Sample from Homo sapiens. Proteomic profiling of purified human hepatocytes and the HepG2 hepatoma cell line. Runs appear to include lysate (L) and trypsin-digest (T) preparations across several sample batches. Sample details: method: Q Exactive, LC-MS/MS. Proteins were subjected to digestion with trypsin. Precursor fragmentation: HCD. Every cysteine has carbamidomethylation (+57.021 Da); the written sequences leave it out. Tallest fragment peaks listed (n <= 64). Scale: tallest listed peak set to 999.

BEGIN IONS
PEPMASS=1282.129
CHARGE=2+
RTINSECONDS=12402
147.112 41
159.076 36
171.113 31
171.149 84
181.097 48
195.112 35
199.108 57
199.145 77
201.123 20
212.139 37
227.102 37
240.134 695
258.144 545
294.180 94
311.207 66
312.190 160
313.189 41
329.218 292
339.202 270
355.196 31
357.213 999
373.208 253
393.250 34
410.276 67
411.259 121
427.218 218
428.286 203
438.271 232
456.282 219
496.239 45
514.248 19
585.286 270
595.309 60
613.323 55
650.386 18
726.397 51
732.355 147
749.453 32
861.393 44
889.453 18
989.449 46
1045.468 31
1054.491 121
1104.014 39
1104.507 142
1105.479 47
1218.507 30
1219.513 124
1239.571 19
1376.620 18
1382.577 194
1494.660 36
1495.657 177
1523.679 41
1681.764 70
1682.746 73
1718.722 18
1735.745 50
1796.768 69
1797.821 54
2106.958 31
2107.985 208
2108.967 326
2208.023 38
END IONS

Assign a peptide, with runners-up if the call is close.
GTVVVPTLDSVLYDN[Deamidated]QEFPDPEK (very likely)

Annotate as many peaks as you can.
y(1) 147.112; y(3) 373.208; y(5) 585.286; y(6) 732.355; y(7) 861.393; y(8) 989.449; y(10) 1219.513; y(11) 1382.577; y(12) 1495.657; y(14) 1681.764; y(15) 1796.768; y(18) 2107.985; y(18)++ 1054.491; y(19)++ 1104.014; b(2) 159.076; b(3) 258.144; b(4) 357.213; b(5) 456.282; y(3)-H2O 355.196; y(18)-H2O++ 1045.468; b(3)-H2O 240.134; b(4)-H2O 339.202; b(5)-H2O 438.271; b(8)-H2O 749.453; a(4) 329.218; a(5) 428.286; internal-PT-CO 171.113; internal-VV-CO 171.149; internal-PT-H2O 181.097; internal-PT 199.108; internal-VV 199.145; internal-TV 201.123; internal-PE 227.102; internal-PTL-H2O 294.180; internal-PTL 312.190; internal-VPTL 411.259; internal-PTLD 427.218; internal-PTLDS 514.248; internal-PTLDSV 613.323

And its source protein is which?
Cytochrome P450 2E1 (CYP2E1, P05181), residues 386 to 408.

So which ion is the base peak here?
m/z 357.213 corresponds to b(4), i.e. the first 4 residues (GTVV), charge 1+.

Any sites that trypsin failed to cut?
Zero missed sites.

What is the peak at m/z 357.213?
You are looking at b(4) at m/z 357.213, which corresponds to the first 4 residues (GTVV), charge 1+.